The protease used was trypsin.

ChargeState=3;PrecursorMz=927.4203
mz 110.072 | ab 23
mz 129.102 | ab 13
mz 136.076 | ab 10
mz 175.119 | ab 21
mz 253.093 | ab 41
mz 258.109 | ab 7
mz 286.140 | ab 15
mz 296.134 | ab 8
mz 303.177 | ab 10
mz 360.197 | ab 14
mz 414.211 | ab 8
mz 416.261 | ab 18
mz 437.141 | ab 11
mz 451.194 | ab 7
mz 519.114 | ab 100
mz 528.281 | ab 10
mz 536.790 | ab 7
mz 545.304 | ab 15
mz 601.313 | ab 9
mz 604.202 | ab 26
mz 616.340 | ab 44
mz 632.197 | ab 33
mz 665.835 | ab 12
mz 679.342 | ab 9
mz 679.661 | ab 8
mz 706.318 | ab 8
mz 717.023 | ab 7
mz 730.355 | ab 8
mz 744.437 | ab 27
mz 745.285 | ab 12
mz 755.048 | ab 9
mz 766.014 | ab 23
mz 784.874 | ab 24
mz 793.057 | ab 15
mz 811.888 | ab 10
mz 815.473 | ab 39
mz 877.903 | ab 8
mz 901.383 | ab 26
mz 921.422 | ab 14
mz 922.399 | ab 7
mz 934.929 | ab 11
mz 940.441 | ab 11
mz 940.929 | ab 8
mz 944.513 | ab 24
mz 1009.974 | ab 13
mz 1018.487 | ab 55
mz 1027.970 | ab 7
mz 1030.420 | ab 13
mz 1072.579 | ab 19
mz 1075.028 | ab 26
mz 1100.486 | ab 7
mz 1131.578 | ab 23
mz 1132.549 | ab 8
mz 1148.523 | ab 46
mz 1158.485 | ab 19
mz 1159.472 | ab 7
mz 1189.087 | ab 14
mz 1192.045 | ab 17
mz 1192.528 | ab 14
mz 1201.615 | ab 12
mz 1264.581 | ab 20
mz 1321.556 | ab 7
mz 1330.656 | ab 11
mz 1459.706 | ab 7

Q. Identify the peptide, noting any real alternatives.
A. HDC(triox)DLLREQYEEEQEAKAELQR (probable, 90%)

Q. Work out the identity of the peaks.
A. immonium H (110.072) | immonium Y (136.076) | y1 (175.119) | b2 (253.093) | internal-EQ (258.109) | y2 (303.177) | internal-REQ (414.211) | y3 (416.261) | b7^2 (451.194) | b4 (519.114) | y4-NH3 (528.281) | y9^2 (536.790) | y4 (545.304) | y10^2 (601.313) | a5 (604.202) | y5 (616.340) | b5 (632.197) | y11^2 (665.835) | y12^2 (730.355) | y6 (744.437) | b6 (745.285) | y19^3 (793.057) | y13^2 (811.888) | y7 (815.473) | b7 (901.383) | prec-H2O^3 (921.422) | y15^2 (940.441) | y8 (944.513) | y16-NH3^2 (1009.974) | y16^2 (1018.487) | b8 (1030.420) | y9 (1072.579) | y17^2 (1075.028) | y18^2 (1131.578) | b9 (1158.485) | y19^2 (1189.087) | y10 (1201.615) | y20^2 (1264.581) | b10 (1321.556) | y11 (1330.656) | y12 (1459.706)